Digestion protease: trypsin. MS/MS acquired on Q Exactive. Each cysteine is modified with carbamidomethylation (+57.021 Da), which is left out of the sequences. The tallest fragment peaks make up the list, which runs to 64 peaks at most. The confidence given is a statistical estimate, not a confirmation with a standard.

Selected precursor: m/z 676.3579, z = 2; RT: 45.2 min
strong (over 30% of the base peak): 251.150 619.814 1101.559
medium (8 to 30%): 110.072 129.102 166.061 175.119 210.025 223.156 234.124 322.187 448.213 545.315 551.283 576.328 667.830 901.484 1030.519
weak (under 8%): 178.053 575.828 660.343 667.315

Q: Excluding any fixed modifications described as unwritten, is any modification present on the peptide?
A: No modification to report.

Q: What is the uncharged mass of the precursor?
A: 1350.701 Da, obtained as 2 × (m/z − 1.00728).

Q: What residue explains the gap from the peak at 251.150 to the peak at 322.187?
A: Delta = 71.037; match: alanine (A) (residue mass 71.037).

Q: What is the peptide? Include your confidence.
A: LHAEQLDKNQR [high, 99%]

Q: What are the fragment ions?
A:
imm(H): 110.072
y1+: 175.119
a2+: 223.156
b2+: 251.150
b3+: 322.187
y4+: 545.315
y9++: 551.283
y10++: 619.814
y5+: 660.343
y7+: 901.484
y8+: 1030.519
y9+: 1101.559

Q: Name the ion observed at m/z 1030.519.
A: m/z 1030.519: y8+, the last 8 residues (EQLDKNQR), charge 1+.

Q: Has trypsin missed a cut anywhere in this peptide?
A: Cleavage did not occur after K8; the total is 1.

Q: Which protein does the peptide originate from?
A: IGF-II mRNA-binding protein, isoform L (Imp, M9NF14), residues 111 to 121.